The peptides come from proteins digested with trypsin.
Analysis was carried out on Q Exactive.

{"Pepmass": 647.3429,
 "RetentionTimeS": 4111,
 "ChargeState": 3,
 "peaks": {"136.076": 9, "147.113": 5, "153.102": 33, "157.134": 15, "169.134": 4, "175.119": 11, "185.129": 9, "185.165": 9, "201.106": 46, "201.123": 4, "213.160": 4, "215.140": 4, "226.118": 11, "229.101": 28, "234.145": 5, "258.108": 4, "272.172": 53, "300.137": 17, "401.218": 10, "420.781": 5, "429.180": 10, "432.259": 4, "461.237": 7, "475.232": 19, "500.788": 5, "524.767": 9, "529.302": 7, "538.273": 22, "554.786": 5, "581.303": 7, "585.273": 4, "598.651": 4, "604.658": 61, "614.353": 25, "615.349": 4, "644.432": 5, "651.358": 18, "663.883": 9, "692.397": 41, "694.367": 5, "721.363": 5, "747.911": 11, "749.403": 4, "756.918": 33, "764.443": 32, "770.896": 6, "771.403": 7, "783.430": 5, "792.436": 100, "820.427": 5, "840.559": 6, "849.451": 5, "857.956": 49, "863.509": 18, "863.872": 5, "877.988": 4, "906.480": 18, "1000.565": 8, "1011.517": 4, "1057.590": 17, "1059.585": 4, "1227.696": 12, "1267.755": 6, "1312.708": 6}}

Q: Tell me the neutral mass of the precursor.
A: 1939.007 Da, where the mass equals 3 times (m/z − 1.00728).

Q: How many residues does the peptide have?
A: A total of 19 residues.

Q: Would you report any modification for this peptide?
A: None to report.

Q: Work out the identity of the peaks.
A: 175.119 [y(1) +R] | 272.172 [y(2) +P] | 401.218 [y(3) +E] | 538.273 [y(4) +H] | 651.358 [y(5) +L] | 764.443 [y(6) +L] | 863.509 [y(7) +V] | 432.259 [y(7)^2] | 1000.565 [y(8) +H] | 500.788 [y(8)^2] | 1057.590 [y(9) +G] | 529.302 [y(9)^2] | 1227.696 [y(11) +GL] | 614.353 [y(11)^2] | 663.883 [y(12)^2 +V] | 692.397 [y(13)^2 +G] | 756.918 [y(14)^2 +E] | 792.436 [y(15)^2 +A] | 857.956 [y(16)^2 +M] | 906.480 [y(17)^2 +P] | 604.658 [y(17)^3] | 226.118 [b(3) +GAP] | 747.911 [y(14)-H2O^2] | 783.430 [y(15)-H2O^2] | 849.451 [y(16)-NH3^2] | 185.165 [internal-VL-CO] | 201.106 [internal-PM-CO] | 213.160 [internal-VL] | 229.101 [internal-PM] | 258.108 [internal-AEG] | 300.137 [internal-APM] | 429.180 [internal-PMAE] | 585.273 [internal-PMAEGV]

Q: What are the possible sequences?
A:
1. GAPMAEGVGLGHVLLHEPR (0.99)